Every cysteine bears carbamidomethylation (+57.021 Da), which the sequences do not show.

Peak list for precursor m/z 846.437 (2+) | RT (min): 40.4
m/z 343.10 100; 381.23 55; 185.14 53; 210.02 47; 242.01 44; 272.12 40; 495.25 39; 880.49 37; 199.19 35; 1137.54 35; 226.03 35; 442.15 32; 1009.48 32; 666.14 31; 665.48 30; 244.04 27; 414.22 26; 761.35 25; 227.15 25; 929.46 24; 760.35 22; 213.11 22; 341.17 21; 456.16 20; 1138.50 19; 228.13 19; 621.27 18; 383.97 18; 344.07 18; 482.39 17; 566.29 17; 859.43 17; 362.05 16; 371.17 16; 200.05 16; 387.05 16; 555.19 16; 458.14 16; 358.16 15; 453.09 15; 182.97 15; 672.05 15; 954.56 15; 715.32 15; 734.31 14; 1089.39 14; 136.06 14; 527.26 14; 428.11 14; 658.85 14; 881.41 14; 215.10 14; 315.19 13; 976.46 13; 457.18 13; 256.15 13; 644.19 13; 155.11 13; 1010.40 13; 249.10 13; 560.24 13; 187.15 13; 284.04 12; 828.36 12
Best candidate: VDQVLQESNLANPEK(+8), almost certain, 99%
Chemical formula: C65[13C]6H118N18[15N]2O27; Calculated mass: 1690.8617 Da; Intensity explained: 34%; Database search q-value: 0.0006; Organism: Saccharomyces cerevisiae; Observed mass: 1690.859 Da
Annotated peaks: 155.11: y1, 187.15: a2, 215.10: b2, 284.04: y2, 315.19: a3, 343.10: b3, 381.23: y3, 414.22: a4, 442.15: b4, 495.25: y4, 527.26: a5, 555.19: b5, 566.29: y5, 880.49: y8, 1009.48: y9, 1010.40: y9 isotope, 1137.54: y10, 1138.50: y10 isotope

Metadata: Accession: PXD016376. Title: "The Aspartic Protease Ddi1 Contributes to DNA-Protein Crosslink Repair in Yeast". The biological source of the sample is Saccharomyces cerevisiae. Sample conditions: material: chromatin fraction. Protein cleavage by trypsin. Spectra were acquired by HCD fragmentation; the instrument was Orbitrap Fusion. Fragment tolerance: 0.5 m/z.